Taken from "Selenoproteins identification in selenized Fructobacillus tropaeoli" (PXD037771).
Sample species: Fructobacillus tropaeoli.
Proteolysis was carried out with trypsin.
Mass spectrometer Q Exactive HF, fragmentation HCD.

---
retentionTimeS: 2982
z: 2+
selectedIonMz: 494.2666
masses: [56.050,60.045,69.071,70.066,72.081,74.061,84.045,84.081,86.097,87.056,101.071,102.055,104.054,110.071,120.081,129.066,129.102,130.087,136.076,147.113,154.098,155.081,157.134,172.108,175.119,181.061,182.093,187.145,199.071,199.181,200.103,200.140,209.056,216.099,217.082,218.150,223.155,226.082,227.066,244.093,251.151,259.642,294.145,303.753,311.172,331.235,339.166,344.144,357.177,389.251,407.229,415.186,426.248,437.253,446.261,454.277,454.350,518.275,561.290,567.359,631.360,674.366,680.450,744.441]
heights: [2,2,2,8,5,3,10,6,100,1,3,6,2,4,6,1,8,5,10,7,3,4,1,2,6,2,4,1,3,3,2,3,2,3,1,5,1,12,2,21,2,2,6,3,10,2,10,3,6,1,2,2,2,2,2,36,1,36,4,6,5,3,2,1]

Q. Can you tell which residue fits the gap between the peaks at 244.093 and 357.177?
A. Observed difference: 113.084. Matching residue: leucine or isoleucine (L/I). Residue mass: 113.084.

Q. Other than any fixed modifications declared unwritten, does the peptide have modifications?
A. Yes. Reportable: oxidation on M6.

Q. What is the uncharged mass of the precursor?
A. 986.519 Da, the result of (m/z minus 1.00728) times 2.

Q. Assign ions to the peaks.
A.
y1 175.119
y4 518.275
y4²⁺ 259.642
y5 631.360
y6 744.441
b2 244.093
b3 357.177
y4-CH4SO 454.277
y5-CH4SO 567.359
b2-H2O 226.082
b2-NH3 227.066
b3-H2O 339.166
a1 102.055
a2 216.099
imm. P 70.066
imm. V 72.081
imm. E-H2O 84.045
imm. L/I 86.097
imm. N 87.056
imm. M 104.054

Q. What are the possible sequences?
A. {"ENLLPM(ox)VR": 0.95}

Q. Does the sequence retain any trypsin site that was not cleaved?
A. No site was missed.

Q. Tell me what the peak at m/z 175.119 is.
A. m/z 175.119 represents y1, namely the last residue (R), charge 1+.

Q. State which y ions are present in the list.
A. y1, y4, y5 and y6.